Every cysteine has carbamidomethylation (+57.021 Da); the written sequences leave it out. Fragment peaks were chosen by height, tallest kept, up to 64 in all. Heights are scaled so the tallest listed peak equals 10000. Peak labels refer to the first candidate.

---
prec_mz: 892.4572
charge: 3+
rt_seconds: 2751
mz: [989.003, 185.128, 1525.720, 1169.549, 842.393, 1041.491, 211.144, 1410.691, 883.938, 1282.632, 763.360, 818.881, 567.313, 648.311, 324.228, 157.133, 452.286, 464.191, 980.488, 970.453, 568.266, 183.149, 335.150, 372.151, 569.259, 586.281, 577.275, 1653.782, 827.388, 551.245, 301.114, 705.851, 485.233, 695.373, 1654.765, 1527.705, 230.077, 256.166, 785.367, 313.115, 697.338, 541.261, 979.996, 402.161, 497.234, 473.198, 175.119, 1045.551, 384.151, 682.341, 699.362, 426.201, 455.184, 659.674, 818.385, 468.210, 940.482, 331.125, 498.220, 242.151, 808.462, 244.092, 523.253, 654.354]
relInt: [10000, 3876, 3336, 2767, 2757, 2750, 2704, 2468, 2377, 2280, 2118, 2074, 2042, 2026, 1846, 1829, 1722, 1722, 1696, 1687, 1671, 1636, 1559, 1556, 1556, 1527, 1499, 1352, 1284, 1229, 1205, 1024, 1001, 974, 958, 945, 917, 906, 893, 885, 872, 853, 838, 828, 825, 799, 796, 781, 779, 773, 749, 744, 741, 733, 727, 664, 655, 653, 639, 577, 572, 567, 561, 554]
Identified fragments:
* 175.119 = y1
* 335.150 = y2
* 464.191 = y3
* 577.275 = y4
* 648.311 = y5
* 785.367 = y6
* 842.393 = y7
* 1525.720 = y13
* 763.360 = y13(2+)
* 1653.782 = y14
* 827.388 = y14(2+)
* 883.938 = y15(2+)
* 940.482 = y16(2+)
* 989.003 = y17(2+)
* 1045.551 = y18(2+)
* 242.151 = b3
* 485.233 = b5
* 586.281 = b6
* 699.362 = b7
* 697.338 = y12-H2O(2+)
* 818.385 = y14-H2O(2+)
* 818.881 = y14-NH3(2+)
* 979.996 = y17-H2O(2+)
* 980.488 = y17-NH3(2+)
* 468.210 = b5-NH3
* 568.266 = b6-H2O
* 569.259 = b6-NH3
* 682.341 = b7-NH3
* 157.133 = AI-CO internal
* 183.149 = LP-CO internal
* 185.128 = AI internal
* 211.144 = LP internal
* 244.092 = NE internal
* 324.228 = LPL internal
* 452.286 = PLLQ internal
Candidates:
- VAANETLPLLQNQIQAEGHAIECR - 99%
Mods: only the fixed ones
Elemental formula: C113H187N35O38S
Calculated monoisotopic mass: 2674.3497 Da
Error: +0.0 ppm
Intensity explained: 65%
Bond coverage: 15 of 23
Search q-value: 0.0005
Measured neutral mass: 2674.350 Da
Stretches of unproven order: V1-A3, N4-E5, N12-E17

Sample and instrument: The study's record names Legionella pneumophila subsp. pneumophila and Legionella pneumophila subsp. pneumophila str. Philadelphia 1. Sample details: strain: Philadelphia 1 (ATCC 33152); extract: StrepXT affinity purification, SDS-PAGE gel band. Protease used: trypsin. MS used: Orbitrap Exploris 240.